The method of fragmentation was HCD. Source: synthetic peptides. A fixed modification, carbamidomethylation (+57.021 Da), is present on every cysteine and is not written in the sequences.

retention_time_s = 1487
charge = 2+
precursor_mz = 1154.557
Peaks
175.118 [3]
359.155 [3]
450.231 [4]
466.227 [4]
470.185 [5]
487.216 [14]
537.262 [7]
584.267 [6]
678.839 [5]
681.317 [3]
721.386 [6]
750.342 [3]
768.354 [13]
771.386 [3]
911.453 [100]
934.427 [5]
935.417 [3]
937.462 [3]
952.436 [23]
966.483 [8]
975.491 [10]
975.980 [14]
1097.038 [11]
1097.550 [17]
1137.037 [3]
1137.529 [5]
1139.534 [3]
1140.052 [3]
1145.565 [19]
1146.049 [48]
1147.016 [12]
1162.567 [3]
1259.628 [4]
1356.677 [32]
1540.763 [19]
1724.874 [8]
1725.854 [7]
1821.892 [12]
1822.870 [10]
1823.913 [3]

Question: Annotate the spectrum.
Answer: y1 +R (175.118), y4 +STS (450.231), y5 +S (537.262), y7 +AL (721.386), y9 +SE (937.462), y11 +PQ (1162.567), y12 +P (1259.628), y13 +P (1356.677), y13^2 (678.839), y15 +PS (1540.763), y17 +PS (1724.874), y18 +P (1821.892), y18^2 (911.453), y19^2 +Q (975.491), y21^2 +KD (1097.038), b3 +DKD (359.155), b4 +Q (487.216), b5 +P (584.267), b6 +P (681.317), b7 +S (768.354), b9 +PS (952.436), y19-H2O^2 (966.483), b4-NH3 (470.185), b7-H2O (750.342), b9-H2O (934.427), b9-NH3 (935.417), p-H2O^2 (1145.565), p-NH3^2 (1146.049), int PPSPS (466.227)

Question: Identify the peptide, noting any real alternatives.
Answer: DKDQPPSPSPPPQSEALSSTSR
Confidence: very high

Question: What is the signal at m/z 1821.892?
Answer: m/z 1821.892 is assigned as y18, that is, the last 18 residues (PPSPSPPPQSEALSSTSR), charge 1+.

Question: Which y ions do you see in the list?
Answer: y1, y4, y5, y7, y9, y11, y12, y13, y15, y17, y18, y19 and y21.